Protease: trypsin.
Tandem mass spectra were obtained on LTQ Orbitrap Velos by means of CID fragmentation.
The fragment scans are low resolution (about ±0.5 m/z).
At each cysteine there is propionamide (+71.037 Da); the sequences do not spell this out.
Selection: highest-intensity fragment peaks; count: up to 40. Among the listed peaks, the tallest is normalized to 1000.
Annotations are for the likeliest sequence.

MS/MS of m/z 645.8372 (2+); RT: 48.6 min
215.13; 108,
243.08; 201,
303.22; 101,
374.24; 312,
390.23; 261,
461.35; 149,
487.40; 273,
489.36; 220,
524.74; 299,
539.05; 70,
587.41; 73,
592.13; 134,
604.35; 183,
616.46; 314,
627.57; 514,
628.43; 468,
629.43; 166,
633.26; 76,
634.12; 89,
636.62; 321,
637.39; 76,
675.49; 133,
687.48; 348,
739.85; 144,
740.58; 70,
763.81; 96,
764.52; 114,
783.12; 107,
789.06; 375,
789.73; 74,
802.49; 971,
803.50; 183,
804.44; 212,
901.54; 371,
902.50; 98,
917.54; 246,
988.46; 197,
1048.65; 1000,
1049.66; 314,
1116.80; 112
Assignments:
m/z 303.22: y2
m/z 374.24: y3
m/z 487.40: y4
m/z 616.46: y5
m/z 687.48: y6
m/z 802.49: y7
m/z 901.54: y8
m/z 1048.65: y9
m/z 243.08: b2
m/z 390.23: b3
m/z 489.36: b4
m/z 604.35: b5
m/z 675.49: b6
m/z 804.44: b7
m/z 917.54: b8
m/z 988.46: b9
m/z 587.41: b5-NH3
m/z 215.13: a2
m/z 461.35: a4
m/z 636.62: parent-H2O^2+
m/z 803.50: y7 M+1
m/z 902.50: y8 M+1
m/z 1049.66: y9 M+1
First choice: IEFVDAEIAQR (0.99)
Mods: none
Chemical formula: C57H91N15O19
Calculated monoisotopic mass: 1289.6616 Da
Error: -1.3 ppm
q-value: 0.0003